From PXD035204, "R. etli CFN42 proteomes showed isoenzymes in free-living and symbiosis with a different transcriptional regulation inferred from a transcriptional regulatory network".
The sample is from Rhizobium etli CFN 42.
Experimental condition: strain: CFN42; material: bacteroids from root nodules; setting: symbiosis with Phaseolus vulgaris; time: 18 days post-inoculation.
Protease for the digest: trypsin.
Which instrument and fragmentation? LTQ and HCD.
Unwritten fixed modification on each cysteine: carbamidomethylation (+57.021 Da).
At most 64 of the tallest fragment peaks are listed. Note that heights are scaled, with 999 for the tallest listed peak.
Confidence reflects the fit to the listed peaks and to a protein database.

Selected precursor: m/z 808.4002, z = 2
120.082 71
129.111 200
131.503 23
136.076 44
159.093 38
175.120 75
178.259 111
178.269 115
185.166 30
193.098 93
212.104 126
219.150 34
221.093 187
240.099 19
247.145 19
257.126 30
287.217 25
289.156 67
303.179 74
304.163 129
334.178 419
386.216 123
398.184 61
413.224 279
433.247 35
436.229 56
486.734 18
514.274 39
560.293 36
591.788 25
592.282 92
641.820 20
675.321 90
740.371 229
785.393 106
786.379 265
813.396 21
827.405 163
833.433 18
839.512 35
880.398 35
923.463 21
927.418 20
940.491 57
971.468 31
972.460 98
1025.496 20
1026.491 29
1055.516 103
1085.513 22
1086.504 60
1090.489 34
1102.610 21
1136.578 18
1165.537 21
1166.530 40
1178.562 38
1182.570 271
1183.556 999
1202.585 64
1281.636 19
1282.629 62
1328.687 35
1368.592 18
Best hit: GYIVPNWPN(deam)GVDQR
Confidence: moderate, 75%
Alternative assignments: GYIVPNWPNGVDQ(deam)R, very low, 20%
Protein match: Hypothetical conserved protein (RHE_PD00034, Q8KKW4) | Protein's organism: Rhizobium etli | Measured neutral mass: 1614.786 Da
Fragment assignments, taking the likeliest candidate: 136.076 [imm(Y)]; 159.093 [imm(W)]; 175.120 [y1]; 193.098 [a2]; 212.104 [internal PN]; 221.093 [b2]; 303.179 [y2]; 334.178 [b3]; 398.184 [internal PNW]; 433.247 [b4]; 486.734 [y8²⁺]; 592.282 [y10²⁺]; 641.820 [y11²⁺]; 786.379 [y7]; 813.396 [b7-NH3]; 972.460 [y8]; 1086.504 [y9]; 1165.537 [y10-H2O]; 1166.530 [y10-NH3]; 1183.556 [y10]; 1282.629 [y11]